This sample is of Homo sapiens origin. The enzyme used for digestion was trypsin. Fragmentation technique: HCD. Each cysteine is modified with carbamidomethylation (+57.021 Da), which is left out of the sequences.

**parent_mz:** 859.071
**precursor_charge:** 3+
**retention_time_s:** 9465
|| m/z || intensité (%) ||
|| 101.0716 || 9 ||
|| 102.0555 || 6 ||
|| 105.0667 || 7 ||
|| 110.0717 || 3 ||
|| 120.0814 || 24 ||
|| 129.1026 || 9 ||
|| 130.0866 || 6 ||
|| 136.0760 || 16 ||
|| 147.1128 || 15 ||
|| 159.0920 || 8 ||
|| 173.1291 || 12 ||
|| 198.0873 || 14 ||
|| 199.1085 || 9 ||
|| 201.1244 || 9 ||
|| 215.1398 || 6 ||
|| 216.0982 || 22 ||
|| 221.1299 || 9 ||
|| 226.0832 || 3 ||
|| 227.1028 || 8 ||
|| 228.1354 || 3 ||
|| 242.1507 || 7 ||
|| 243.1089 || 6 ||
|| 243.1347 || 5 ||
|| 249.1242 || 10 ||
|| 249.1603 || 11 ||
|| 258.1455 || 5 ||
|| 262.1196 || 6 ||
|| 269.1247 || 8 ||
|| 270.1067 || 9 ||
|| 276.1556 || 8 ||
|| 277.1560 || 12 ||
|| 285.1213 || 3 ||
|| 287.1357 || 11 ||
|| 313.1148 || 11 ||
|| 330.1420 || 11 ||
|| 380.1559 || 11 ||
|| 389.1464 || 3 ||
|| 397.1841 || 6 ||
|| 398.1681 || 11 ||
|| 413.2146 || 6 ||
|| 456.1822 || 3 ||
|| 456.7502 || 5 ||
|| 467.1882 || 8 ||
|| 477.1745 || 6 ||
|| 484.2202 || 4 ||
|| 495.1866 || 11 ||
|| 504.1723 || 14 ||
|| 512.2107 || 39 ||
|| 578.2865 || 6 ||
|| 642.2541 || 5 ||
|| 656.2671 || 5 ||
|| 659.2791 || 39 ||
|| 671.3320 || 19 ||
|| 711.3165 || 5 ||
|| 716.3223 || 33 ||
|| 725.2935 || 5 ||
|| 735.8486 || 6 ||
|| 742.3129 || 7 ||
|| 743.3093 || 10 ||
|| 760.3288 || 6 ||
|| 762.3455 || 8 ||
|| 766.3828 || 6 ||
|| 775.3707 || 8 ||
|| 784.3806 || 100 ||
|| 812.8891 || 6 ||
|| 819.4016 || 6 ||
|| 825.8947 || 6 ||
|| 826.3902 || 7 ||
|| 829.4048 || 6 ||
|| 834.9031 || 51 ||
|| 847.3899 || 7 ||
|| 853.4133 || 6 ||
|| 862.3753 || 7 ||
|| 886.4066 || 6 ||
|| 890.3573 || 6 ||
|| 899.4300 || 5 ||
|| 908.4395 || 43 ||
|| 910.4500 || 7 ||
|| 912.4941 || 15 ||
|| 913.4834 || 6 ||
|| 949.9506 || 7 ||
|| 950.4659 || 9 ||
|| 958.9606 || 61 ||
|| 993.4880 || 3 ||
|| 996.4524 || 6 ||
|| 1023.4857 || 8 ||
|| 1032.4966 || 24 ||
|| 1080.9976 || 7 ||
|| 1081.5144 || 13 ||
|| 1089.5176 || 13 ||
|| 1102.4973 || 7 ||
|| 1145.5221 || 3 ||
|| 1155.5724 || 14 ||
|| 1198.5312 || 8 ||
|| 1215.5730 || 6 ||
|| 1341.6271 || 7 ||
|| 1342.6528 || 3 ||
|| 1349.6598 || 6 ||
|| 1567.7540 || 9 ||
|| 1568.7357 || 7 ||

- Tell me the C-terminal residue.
  Lysine (K)

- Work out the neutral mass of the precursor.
  (m/z − 1.00728) × 3 = 2574.191 Da.

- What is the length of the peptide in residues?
  A total of 22 residues.

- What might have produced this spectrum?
  [Gln->pyro-Glu]-QASQNFTFTPEWGADLRTEHEK [0.99]

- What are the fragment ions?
  y1 147.11, y2 276.16, y3 413.21, y7 912.49, y7²⁺ 456.75, y10 1155.57, y10²⁺ 578.29, y11²⁺ 671.33, y12²⁺ 735.85, y13 1567.75, y13²⁺ 784.38, y14²⁺ 834.90, y15²⁺ 908.44, y16²⁺ 958.96, y17²⁺ 1032.50, y18²⁺ 1089.52, b3 270.11, b4 398.17, b5 512.21, b6 659.28, b7 760.33, y1-H2O 129.10, y1-NH3 130.09, y2-H2O 258.15, y13-H2O²⁺ 775.37, y14-H2O²⁺ 825.89, y14-NH3²⁺ 826.39, y15-H2O²⁺ 899.43, y16-H2O²⁺ 949.95, y17-H2O²⁺ 1023.49, y18-NH3²⁺ 1081.00, b4-H2O 380.16, b5-NH3 495.19, b6-NH3 642.25, b7-H2O 742.31, int(SQ-H2O) 198.09, int(TP) 199.11, int(SQ) 216.10, int(FT-CO) 221.13, int(PE) 227.10, int(QN) 243.11, int(FT) 249.12, int(NF) 262.12, int(ASQ-H2O) 269.12, int(ASQ) 287.14, int(SQN) 330.14, int(PEWGAD) 656.27, immonium Q 101.07, immonium E 102.06, immonium H 110.07, immonium F 120.08, immonium W 159.09

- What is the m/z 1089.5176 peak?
  m/z 1089.5176, ion y18²⁺, the last 18 residues (NFTFTPEWGADLRTEHEK), charge 2+.

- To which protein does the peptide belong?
  Asparaginyl-tRNA synthetase (NARS2, Q96I59), residues 332 to 353.

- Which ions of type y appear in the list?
  y1, y2, y3, y7, y10, y11, y12, y13, y14, y15, y16, y17 and y18.

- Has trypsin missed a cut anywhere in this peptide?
  Total missed: 1 (after R17).